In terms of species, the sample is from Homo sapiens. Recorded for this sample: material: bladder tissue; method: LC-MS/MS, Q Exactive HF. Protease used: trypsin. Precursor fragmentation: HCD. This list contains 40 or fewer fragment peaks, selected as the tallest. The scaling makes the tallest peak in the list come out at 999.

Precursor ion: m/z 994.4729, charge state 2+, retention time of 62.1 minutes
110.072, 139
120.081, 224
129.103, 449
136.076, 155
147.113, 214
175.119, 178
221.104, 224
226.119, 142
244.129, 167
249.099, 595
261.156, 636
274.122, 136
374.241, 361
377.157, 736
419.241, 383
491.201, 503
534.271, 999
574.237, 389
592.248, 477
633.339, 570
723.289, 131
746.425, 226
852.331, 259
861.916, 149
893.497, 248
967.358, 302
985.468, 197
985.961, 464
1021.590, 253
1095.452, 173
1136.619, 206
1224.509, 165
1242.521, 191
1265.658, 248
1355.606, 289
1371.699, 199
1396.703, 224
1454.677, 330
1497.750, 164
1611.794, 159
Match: (pyro)-QHQNTMEDKFIVC(cam)LNK, 0.99
Modified residues: cyclisation to pyroglutamate on the N-terminus and carbamidomethylation on C13; Formula: C85H134N24O27S2; Calculated mass: 1986.9292 Da; Mass error: +1.0 ppm; Share of listed intensity explained: 91%; Bonds covered: 14 of 15; Source protein: DNA-dependent protein kinase catalytic subunit (PRKDC, P78527); Protein positions: 2351-2366; Protein's organism: Homo sapiens
Ion assignments: {"147.113": "y1", "261.156": "y2", "374.241": "y3", "534.271": "y4", "633.339": "y5", "746.425": "y6", "893.497": "y7", "1021.590": "y8", "1136.619": "y9", "1265.658": "y10", "1396.703": "y11", "1497.750": "y12", "1611.794": "y13", "249.099": "b2", "377.157": "b3", "491.201": "b4", "592.248": "b5", "723.289": "b6", "852.331": "b7", "967.358": "b8", "1095.452": "b9", "1242.521": "b10", "1355.606": "b11", "1454.677": "b12", "129.103": "y1-18", "244.129": "y2-17", "861.916": "y14-17^2", "574.237": "b5-18", "1224.509": "b10-18", "221.104": "a2", "985.468": "parent-18^2", "985.961": "parent-17^2", "274.122": "C(cam)L internal", "110.072": "imm. H", "120.081": "imm. F"}